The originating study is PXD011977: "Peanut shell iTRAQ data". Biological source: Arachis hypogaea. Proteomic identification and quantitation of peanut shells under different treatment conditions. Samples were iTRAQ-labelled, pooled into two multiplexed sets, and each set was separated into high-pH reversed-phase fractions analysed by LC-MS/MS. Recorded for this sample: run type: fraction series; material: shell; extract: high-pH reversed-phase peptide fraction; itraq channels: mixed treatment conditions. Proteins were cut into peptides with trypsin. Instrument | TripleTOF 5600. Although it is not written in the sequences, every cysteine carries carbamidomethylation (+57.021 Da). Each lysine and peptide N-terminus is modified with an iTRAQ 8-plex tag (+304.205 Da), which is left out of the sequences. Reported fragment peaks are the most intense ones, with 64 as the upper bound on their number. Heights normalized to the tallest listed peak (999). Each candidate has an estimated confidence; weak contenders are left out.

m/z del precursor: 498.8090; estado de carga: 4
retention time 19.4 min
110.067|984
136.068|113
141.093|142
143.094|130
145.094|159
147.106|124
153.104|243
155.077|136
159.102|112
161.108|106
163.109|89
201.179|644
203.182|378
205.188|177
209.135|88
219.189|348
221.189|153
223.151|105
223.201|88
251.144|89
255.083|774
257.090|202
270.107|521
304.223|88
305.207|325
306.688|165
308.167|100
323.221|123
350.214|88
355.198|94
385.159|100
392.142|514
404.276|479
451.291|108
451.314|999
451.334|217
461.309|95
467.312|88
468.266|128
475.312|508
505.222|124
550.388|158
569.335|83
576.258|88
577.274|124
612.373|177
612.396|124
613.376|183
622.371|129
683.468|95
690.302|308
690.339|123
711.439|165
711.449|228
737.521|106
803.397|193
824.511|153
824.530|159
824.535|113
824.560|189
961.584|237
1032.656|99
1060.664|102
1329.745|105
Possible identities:
#1 VAHVLHVPGDIVK: almost certain
Theoretical neutral mass: 1991.2141 Da | Error: -3.6 ppm | Explained intensity: 30% | Bond coverage: 10 of 12 | Measured neutral mass: 1991.207 Da
Fragment assignments: 451.314 (y1), 270.107 (int(PGD)), 475.312 (b2), 404.276 (b1), 961.584 (b6), 711.449 (b4), 612.373 (b3), 306.688 (b3++), 824.530 (b5), 550.388 (y2), 1329.745 (b10), 1060.664 (b7), 308.167 (int(AHV)), 1032.656 (a7), 350.214 (int(HVL))